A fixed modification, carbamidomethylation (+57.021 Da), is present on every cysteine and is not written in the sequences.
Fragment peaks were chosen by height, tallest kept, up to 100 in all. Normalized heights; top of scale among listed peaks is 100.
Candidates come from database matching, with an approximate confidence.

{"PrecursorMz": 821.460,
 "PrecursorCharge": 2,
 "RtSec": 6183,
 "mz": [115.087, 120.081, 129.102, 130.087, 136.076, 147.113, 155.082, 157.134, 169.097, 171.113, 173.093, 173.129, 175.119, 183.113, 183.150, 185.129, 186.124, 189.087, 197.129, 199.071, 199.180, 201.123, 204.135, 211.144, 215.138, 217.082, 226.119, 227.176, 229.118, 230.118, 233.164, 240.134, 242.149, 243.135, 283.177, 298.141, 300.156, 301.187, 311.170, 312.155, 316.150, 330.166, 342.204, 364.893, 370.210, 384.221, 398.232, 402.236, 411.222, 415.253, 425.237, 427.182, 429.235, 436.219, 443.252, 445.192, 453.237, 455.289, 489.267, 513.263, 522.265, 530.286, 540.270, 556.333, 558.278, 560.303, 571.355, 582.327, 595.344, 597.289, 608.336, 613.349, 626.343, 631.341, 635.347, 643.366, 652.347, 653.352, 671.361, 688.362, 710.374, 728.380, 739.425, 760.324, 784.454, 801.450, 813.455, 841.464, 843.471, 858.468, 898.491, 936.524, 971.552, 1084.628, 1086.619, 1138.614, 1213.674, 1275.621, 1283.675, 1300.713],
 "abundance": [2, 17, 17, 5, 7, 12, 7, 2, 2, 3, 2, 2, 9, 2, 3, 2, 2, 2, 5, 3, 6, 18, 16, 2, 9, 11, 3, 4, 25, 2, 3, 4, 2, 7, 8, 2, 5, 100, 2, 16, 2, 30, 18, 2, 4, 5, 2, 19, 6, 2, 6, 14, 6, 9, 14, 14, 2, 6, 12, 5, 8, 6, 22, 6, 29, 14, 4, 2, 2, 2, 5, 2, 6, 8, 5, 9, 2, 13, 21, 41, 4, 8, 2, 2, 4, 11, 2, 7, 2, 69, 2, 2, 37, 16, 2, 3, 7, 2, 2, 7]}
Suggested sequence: LDISELLGLGAASTPGK 99%
Mods: none | Monoisotopic mass: 1640.8985 Da | Explained intensity: 77% | Protein: Helicase HerA central domain-containing protein (MXAN_1591, Q1DBY0) | Position in protein: 967-983 | Order taken from the database: L1-D2
Ion assignments: 301.187 [y3], 858.468 [y10], 688.362 [y8], 971.552 [y11], 330.166 [int(ISE)], 558.278 [b5], 229.118 [b2], 540.270 [b5-H2O], 671.361 [b6], 402.236 [y4], 201.123 [a2], 342.204 [b3], 129.102 [y1-H2O], 1084.628 [y12], 312.155 [int(ISE-H2O)], 204.135 [y2], 445.192 [int(DISE)], 443.252 [int(ISEL)], 560.303 [y6], 653.352 [b6-H2O], 147.113 [y1], 489.267 [y5], 801.450 [y9], 217.082 [int(SE)], 643.366 [a6], 215.138 [int(EL-CO)], 631.341 [y7], 283.177 [y3-H2O], 1300.713 [y14], 841.464 [b8], 1213.674 [y13], 243.135 [int(EL)], 155.082 [int(PG)], 530.286 [a5], 429.235 [b4], 199.180 [int(LL-CO)], 411.222 [b4-H2O], 384.221 [y4-H2O], 130.087 [y1-NH3], 227.176 [int(LL)], 171.113 [int(LG)], 199.071 [int(SE-H2O)], 316.150 [int(DIS)], 298.141 [int(DIS-H2O)], 189.087 [int(ST)], 186.124 [y2-H2O], 242.149 [int(LGA)], 1283.675 [y14-NH3]

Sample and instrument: The biological source of the sample is Myxococcus xanthus DK 1622. Conditions of this sample: strain: DK1622 derivative. The protease used was trypsin. The mass spectrometer used for acquisition was Q Exactive.